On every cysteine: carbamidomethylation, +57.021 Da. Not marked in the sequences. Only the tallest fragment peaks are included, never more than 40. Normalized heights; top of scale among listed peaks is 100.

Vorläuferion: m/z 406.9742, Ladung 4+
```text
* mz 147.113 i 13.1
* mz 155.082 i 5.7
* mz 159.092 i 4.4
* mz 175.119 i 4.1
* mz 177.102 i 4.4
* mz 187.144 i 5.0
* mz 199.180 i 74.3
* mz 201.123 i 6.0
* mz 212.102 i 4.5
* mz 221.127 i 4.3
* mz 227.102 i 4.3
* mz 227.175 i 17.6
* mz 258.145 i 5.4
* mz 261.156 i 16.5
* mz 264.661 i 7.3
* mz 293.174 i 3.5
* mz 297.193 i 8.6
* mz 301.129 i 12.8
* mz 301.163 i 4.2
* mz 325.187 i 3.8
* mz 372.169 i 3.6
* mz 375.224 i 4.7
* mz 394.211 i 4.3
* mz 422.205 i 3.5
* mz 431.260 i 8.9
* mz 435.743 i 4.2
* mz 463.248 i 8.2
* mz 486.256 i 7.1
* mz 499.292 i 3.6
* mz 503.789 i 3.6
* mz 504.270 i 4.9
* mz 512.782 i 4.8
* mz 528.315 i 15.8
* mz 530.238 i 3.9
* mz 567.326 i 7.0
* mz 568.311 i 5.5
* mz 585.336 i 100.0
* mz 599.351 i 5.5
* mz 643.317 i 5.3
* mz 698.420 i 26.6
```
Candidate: YHASAIKVPGPEVEK
Probability: 0.99
Next best: n/a
Modified residues: none
Formula: C74H117N19O22
Monoisotopic mass: 1623.8621 Da
Mass error: +3.5 ppm
Cleavages seen: 9 of 14
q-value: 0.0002
Measured neutral mass: 1623.868 Da
Peak annotations: 147.113 y1, 375.224 y3, 504.270 y4, 301.163 y5++, 301.129 b2, 372.169 b3, 530.238 b5, 643.317 b6, 435.743 b8++, 512.782 b10++, 258.145 y2-H2O, 486.256 y4-H2O
Apparently also in the isolation window: LLGPGLNK/2 at m/z 406.26, with 227.175 b2, 261.156 y2, 431.260 y4, 528.315 y5, 585.336 y6, 698.420 y7

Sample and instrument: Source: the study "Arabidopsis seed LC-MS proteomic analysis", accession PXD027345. Sample source (organism): Arabidopsis thaliana. Conditions of this sample: strain: Columbia-0; material: germinating seeds; genotype: wild type; extract: total protein, chloroform/methanol precipitation, tryptic digest. The protease used was trypsin. Note that the data were acquired on Q Exactive HF with HCD fragmentation.